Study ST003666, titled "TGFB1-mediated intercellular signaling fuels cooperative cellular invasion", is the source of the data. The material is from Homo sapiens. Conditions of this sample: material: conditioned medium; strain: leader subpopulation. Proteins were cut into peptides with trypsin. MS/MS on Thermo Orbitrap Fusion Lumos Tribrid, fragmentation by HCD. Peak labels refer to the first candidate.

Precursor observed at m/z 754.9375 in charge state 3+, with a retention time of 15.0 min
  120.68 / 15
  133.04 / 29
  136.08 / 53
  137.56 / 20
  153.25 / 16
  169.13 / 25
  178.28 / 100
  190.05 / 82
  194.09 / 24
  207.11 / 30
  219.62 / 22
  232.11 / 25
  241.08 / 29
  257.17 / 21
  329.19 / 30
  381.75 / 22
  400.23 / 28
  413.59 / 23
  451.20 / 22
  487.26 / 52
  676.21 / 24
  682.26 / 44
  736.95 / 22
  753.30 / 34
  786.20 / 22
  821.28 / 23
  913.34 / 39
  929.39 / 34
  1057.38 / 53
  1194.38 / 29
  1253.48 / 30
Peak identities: 451.20 = y4, 682.26 = y6, 753.30 = y7, 913.34 = y8, 1057.38 = y10, 1253.48 = y12, 190.05 = b1, 676.21 = b5, 241.08 = b2-CH4SO, 133.04 = immonium C(cam)
Candidate: (+42.01)-M(+15.99)DPNC(+57.02)SC(+57.02)SPVGSC(+57.02)AC(+57.02)AGSC(+57.02)K, 0.90
Mods: acetylation on the N-terminus, oxidation on M1, carbamidomethylation on C5, carbamidomethylation on C7, carbamidomethylation on C13, carbamidomethylation on C15 and carbamidomethylation on C19; Elemental formula: C83H135N27O35S6; Mass error: -1.4 ppm; Explained intensity: 38%; Bonds covered: 8 of 19; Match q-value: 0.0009; From protein: Metallothionein-1X (MT1X, P80297); Position in protein: 1-20; Observed mass: 2261.791 Da; Order taken from the database: D2-C5, S6-S8, P9-V10, G11-S12, C15-A16, G17-K20